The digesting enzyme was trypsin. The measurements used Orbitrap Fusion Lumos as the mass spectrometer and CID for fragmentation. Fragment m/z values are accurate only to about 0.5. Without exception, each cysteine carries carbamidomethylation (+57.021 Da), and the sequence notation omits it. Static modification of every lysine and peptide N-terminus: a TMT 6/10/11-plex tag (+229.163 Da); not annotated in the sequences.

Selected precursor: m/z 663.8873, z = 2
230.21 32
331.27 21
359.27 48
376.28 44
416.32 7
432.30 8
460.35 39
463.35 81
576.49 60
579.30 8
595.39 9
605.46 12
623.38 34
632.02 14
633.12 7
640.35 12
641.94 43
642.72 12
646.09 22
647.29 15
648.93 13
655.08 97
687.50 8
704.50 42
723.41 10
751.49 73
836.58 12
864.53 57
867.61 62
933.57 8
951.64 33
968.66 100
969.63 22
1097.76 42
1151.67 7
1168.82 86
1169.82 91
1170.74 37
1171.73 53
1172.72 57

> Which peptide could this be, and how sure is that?
ETYQLSK
Confidence in the match: 99%

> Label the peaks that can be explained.
- 376.28: y(1)
- 463.35: y(2)
- 576.49: y(3)
- 704.50: y(4)
- 867.61: y(5)
- 968.66: y(6)
- 359.27: b(1)
- 460.35: b(2)
- 623.38: b(3)
- 751.49: b(4)
- 864.53: b(5)
- 951.64: b(6)
- 687.50: y(4)-NH3
- 605.46: b(3)-H2O
- 933.57: b(6)-H2O
- 331.27: a(1)
- 432.30: a(2)
- 595.39: a(3)
- 723.41: a(4)
- 836.58: a(5)
- 655.08: precursor-H2O 2+
- 969.63: y(6) 13C

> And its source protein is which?
WD repeat and coiled-coil-containing protein (WDCP, Q9H6R7), residues 553 to 559.

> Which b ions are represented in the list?
b1, b2, b3, b4, b5 and b6.

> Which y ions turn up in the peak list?
y1, y2, y3, y4, y5 and y6.